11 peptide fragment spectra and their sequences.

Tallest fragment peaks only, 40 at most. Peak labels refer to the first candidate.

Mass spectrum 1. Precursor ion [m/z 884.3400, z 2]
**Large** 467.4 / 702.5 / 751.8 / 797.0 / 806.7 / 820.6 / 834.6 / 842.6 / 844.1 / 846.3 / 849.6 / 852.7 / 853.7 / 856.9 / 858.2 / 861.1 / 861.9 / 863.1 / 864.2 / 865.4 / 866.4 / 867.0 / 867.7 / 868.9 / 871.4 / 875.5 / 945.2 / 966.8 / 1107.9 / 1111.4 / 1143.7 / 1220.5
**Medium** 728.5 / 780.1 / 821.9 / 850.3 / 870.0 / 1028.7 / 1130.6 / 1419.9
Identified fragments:
467.4: y3
728.5: y5
842.6: y6
875.5: precursor-H2O 2+
1143.7: y8
Matches:
1. M[+15.9949]NSM[+15.9949]EDWNNFEYR (prob. 90%)
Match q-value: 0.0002; Protein match: NADH dehydrogenase subunit 7 (ndhH, C7B2J8); Taxon: Selaginella moellendorffii

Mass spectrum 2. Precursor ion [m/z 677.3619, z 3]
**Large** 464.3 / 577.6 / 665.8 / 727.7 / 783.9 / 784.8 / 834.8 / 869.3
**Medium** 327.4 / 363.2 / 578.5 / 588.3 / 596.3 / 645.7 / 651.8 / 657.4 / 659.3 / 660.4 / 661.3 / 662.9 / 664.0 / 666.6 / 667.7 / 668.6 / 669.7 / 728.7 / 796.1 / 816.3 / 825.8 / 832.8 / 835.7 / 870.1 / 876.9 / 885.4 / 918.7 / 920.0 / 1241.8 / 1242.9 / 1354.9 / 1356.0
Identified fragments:
363.2: y3
464.3: y4
577.6: y5
578.5: y5 isotope
588.3: y11 2+
727.7: b14 2+
783.9: b15 2+
825.8: b16-H2O 2+
834.8: b16 2+
869.3: b17-H2O 2+
918.7: y8
1241.8: b12
1242.9: b12 isotope
1354.9: b13
Matches:
1. IEGEELALDAAELVITSTR (prob. 90%)
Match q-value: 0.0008; Protein match: Sucrose-phosphate synthase (Sps2, D8RMM3); Taxon: Selaginella moellendorffii

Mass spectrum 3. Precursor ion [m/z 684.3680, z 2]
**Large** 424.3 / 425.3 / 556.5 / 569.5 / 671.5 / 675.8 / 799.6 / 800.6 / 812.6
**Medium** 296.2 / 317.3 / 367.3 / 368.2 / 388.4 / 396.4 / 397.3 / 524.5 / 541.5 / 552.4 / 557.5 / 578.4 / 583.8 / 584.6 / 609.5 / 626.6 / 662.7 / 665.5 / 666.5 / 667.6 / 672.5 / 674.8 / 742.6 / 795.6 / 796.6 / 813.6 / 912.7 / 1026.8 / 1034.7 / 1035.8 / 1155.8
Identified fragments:
541.5: a5
552.4: b5-NH3
556.5: y5
557.5: y5 isotope
569.5: b5
578.4: y11 2+
609.5: b6-NH3
626.6: b6
671.5: y6
672.5: y6 isotope
675.8: precursor-H2O 2+
742.6: y7
795.6: b8-NH3
796.6: b8-NH3 isotope
799.6: y8
800.6: y8 isotope
812.6: b8
813.6: b8 isotope
912.7: y9
1026.8: y10
1155.8: y11
Matches:
1. VLENLGADPGNIR (prob. 99%)
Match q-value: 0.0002

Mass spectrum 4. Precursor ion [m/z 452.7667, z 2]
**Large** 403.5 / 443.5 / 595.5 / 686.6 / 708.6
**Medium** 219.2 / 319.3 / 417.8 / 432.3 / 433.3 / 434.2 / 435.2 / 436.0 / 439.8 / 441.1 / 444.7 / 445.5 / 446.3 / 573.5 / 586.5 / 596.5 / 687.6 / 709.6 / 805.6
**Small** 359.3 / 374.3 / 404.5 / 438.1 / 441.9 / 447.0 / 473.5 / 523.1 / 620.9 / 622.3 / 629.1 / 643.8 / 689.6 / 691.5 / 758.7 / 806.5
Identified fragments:
319.3: y3
403.5: y7 2+
473.5: b4
586.5: b5
595.5: y5
596.5: y5 isotope
691.5: y6-NH3
708.6: y6
709.6: y6 isotope
805.6: y7
806.5: y7 isotope
Matches:
1. VPLYIGSR (prob. 99%)
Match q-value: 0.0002

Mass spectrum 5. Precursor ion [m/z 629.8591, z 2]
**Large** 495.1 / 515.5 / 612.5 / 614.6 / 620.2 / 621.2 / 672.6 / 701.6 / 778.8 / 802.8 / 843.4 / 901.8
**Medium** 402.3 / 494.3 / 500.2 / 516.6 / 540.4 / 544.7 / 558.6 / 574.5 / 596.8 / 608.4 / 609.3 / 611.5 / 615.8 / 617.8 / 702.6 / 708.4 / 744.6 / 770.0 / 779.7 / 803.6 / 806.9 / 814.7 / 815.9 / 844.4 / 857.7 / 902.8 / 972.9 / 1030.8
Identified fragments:
515.5: y4
516.6: y4 isotope
540.4: b7-H2O
558.6: b7
614.6: y5
621.2: precursor-H2O 2+
701.6: y6
702.6: y6 isotope
744.6: b9
814.7: y7
815.9: y7 isotope
857.7: b10
901.8: y8
902.8: y8 isotope
972.9: y9
Matches:
1. AGSAASLSVLLNR (prob. 99%)
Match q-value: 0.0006; Protein match: Uncharacterized protein (SELMODRAFT_233951, D8SG17); Taxon: Selaginella moellendorffii

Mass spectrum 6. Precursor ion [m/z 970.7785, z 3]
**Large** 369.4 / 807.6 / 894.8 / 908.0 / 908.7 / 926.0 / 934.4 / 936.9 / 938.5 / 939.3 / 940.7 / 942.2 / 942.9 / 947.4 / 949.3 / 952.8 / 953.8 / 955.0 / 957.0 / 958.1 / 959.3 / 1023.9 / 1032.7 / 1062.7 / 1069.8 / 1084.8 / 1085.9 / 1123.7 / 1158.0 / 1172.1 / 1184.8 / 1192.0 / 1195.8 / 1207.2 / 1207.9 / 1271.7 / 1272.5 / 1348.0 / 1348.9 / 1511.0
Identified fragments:
369.4: y3
894.8: b15 2+
1069.8: b10
1123.7: y9
1184.8: b11
1207.2: b20 2+
1271.7: b21 2+
1348.0: b12
1348.9: b12 isotope
1511.0: b13
Matches:
1. VPSTPVEM[+15.9949]VLDYYNYDYEFAEPPR (prob. 90%)
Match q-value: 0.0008

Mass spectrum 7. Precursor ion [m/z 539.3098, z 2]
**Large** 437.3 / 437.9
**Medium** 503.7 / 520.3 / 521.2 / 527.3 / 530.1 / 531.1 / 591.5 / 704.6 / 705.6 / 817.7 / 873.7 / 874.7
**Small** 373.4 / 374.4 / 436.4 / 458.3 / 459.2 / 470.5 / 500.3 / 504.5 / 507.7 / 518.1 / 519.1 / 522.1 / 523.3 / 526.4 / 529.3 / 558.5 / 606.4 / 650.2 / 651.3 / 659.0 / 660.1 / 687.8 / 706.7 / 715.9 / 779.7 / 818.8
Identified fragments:
373.4: b4
374.4: y3
437.3: y8 2+
470.5: y4-NH3
530.1: precursor-H2O 2+
558.5: y5
591.5: b6
704.6: b7
705.6: y6
706.7: y6 isotope
817.7: b8
818.8: b8 isotope
873.7: y8
874.7: y8 isotope
Matches:
1. GFPAFALINK (prob. 99%)
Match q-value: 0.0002; Protein match: Ricin B lectin domain-containing protein (SELMODRAFT_156406, D8SLH7); Taxon: Selaginella moellendorffii

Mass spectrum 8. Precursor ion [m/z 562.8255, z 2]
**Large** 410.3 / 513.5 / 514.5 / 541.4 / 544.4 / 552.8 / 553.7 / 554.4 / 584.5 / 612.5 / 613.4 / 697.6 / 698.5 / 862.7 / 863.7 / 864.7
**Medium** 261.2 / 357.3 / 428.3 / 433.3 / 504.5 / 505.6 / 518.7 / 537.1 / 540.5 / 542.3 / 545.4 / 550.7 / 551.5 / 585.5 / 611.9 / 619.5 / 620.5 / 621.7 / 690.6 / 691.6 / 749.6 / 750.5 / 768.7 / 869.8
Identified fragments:
357.3: b4
410.3: b5-H2O
428.3: b5
513.5: y5
514.5: y5 isotope
541.4: b6
542.3: b6 isotope
553.7: precursor-H2O 2+
584.5: y6
585.5: y6 isotope
612.5: b7
613.4: b7 isotope
697.6: y7
698.5: y7 isotope
768.7: y8
869.8: y9
Matches:
1. [+42.0106]-AAATALAPGLAR (prob. 90%)
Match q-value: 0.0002

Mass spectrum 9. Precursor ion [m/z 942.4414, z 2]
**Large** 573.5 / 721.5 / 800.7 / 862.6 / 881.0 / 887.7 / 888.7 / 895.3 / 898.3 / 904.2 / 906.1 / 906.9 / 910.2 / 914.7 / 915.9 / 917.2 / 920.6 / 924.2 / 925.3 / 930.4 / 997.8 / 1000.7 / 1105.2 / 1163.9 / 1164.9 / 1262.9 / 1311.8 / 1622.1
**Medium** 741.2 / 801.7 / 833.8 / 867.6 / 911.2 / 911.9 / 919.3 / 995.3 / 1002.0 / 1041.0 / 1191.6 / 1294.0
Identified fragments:
573.5: y5
721.5: b8
800.7: y7
801.7: y7 isotope
887.7: y8
888.7: y8 isotope
997.8: b10
1000.7: y9
1163.9: y10
1164.9: y10 isotope
1262.9: y11
1311.8: b13
Matches:
1. SSGFGDAVYISNLPDDAR (prob. 90%)
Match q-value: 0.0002; Protein match: RanBP2-type domain-containing protein (SELMODRAFT_444235, D8S835); Taxon: Selaginella moellendorffii

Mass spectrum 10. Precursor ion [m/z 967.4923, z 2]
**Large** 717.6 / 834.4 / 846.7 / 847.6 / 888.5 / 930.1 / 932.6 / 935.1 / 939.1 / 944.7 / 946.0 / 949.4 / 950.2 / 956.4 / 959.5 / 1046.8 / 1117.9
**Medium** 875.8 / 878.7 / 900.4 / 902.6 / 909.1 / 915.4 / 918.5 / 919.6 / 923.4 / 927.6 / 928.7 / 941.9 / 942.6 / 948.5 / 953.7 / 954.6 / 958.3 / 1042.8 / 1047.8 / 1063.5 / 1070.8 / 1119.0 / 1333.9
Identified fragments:
717.6: y6
846.7: y7
847.6: y7 isotope
875.8: y16 2+
888.5: b9
942.6: y8-NH3
1046.8: y9
1047.8: y9 isotope
1070.8: b11-H2O
1117.9: y10
1119.0: y10 isotope
1333.9: y12
Matches:
1. ALIDSTSEASLENETVVR (prob. 90%)
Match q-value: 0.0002; Protein match: Aspartyl aminopeptidase (SELMODRAFT_80579, D8QY58); Taxon: Selaginella moellendorffii

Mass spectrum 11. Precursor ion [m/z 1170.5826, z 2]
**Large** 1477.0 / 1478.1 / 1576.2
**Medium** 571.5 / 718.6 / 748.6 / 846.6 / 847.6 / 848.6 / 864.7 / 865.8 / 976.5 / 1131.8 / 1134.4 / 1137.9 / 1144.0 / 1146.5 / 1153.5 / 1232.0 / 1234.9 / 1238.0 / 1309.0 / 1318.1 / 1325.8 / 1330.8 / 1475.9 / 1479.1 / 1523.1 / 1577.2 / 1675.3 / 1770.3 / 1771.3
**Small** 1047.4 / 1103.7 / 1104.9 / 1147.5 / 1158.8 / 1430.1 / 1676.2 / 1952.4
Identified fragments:
571.5: y5
718.6: y6
748.6: b7-NH3
846.6: b8-H2O
847.6: b8-NH3
848.6: b8-NH3 isotope
864.7: b8
1103.7: b11
1238.0: y11
1309.0: y12
1475.9: b15
1477.0: y14
1478.1: y14 isotope
1576.2: y15
1577.2: y15 isotope
1675.3: y16
1676.2: y16 isotope
1770.3: b17
1771.3: b17 isotope
Matches:
1. NGAM[+15.9949]EFVVPAADASVFFPIDVK (prob. 90%)
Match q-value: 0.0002

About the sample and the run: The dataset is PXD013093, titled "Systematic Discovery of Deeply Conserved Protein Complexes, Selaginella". Taxon: Selaginella moellendorffii. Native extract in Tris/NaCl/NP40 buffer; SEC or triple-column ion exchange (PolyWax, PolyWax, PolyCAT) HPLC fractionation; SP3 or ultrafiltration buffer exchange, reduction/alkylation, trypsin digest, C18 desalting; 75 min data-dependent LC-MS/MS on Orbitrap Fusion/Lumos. enzyme=trypsin. Acquisition was done on Orbitrap Fusion Lumos. Expect fragment mass errors of up to 0.5 m/z.